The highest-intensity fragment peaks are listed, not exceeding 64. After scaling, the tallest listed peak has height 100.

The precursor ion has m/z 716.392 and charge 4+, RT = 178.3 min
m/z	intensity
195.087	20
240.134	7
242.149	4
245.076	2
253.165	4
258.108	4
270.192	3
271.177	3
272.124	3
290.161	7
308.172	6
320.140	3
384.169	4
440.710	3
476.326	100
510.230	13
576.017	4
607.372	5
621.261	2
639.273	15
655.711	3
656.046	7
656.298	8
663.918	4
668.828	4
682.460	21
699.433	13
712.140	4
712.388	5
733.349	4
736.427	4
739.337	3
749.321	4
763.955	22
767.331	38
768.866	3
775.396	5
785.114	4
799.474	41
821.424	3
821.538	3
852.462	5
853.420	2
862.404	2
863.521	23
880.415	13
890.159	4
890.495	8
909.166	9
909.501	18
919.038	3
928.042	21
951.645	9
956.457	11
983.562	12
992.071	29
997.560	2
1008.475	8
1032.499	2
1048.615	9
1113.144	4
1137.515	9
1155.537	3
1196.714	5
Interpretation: HGLSDEQIQEKAEAIFDLRPLAIIR (0.99)
Calculated mass: 2861.5399 Da
Explained intensity: 92%
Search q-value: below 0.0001
Organism: Chlorobaculum tepidum
Neutral mass: 2861.539 Da
Residues whose order the peaks leave open: S4-D5, F16-D17, L18-R19, P20-A22, I23-R25
Matched peaks:
* 682.460 = y6
* 951.645 = y8
* 476.326 = y8 2+
* 607.372 = y10 2+
* 663.918 = y11 2+
* 699.433 = y12 2+
* 763.955 = y13 2+
* 799.474 = y14 2+
* 863.521 = y15 2+
* 576.017 = y15 3+
* 928.042 = y16 2+
* 992.071 = y17 2+
* 1048.615 = y18 2+
* 785.114 = y20 3+
* 852.462 = y22 3+
* 890.159 = y23 3+
* 909.166 = y24 3+
* 195.087 = b2
* 308.172 = b3
* 510.230 = b5
* 639.273 = b6
* 320.140 = b6 2+
* 767.331 = b7
* 384.169 = b7 2+
* 880.415 = b8
* 440.710 = b8 2+
* 1008.475 = b9
* 1137.515 = b10
* 668.828 = b12 2+
* 733.349 = b13 2+
* 768.866 = b14 2+
* 956.457 = b17 2+
* 821.424 = b22 3+
* 270.192 = y2-H2O
* 271.177 = y2-NH3
* 821.538 = y7-NH3
* 1196.714 = y10-NH3
* 919.038 = y16-H2O 2+
* 983.562 = y17-NH3 2+
* 290.161 = b3-H2O
* 621.261 = b6-H2O
* 749.321 = b7-H2O
* 862.404 = b8-H2O
* 739.337 = a7
* 712.140 = parent-NH3 4+
* 242.149 = internal QI
* 245.076 = internal DE
* 258.108 = internal EQ
* 272.124 = internal AEA
* 712.388 = parent-NH3 4+ isotope
* 890.495 = y23 3+ isotope
* 909.501 = y24 3+ isotope

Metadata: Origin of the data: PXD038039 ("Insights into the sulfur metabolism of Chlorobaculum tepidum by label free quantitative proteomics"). The sample analysed here came from Chlorobaculum tepidum TLS. Conditions of this sample: material: whole cell lysate; time: 40 hours post incubation. Peptides were generated by digestion with trypsin. Fragment ions were generated by HCD.